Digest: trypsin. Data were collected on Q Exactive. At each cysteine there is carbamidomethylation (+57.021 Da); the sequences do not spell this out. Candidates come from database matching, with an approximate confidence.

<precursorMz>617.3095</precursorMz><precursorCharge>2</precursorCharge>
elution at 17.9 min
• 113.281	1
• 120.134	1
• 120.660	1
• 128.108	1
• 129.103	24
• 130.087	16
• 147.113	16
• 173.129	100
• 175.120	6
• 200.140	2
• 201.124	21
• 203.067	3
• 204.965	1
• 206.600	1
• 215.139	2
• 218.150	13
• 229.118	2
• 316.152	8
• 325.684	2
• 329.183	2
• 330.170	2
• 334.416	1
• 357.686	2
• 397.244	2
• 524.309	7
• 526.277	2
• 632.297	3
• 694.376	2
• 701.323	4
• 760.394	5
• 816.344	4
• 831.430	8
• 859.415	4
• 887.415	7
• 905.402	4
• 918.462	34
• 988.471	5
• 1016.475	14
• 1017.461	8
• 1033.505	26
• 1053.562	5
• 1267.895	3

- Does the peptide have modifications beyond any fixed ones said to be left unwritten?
  None.

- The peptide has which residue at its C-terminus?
  Lysine, symbol K.

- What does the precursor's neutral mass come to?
  1232.604 Da, i.e. (m/z − 1.00728) × 2.

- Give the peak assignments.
  129.103 (y1-H2O), 130.087 (y1-NH3), 147.113 (y1), 173.129 (a2), 200.140 (y2-H2O), 201.124 (b2), 203.067 (internal DS), 218.150 (y2), 229.118 (internal LD), 316.152 (b3), 329.183 (y3-H2O), 330.170 (y3-NH3), 760.394 (y7), 831.430 (y8), 887.415 (b9), 918.462 (y9), 988.471 (a10), 1016.475 (b10), 1033.505 (y10)

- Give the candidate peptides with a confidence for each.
  SLDSAGRAEEAK, secure, 99%

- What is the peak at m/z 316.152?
  The peak at m/z 316.152 belongs to b3, i.e. the first 3 residues (SLD), charge 1+.

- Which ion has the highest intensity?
  m/z 173.129 is assigned as a2, that is, the first 2 residues (SL), charge 1+, minus CO.

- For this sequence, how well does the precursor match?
  Calculation gives m/z 617.3071, hence an error of +3.9 ppm.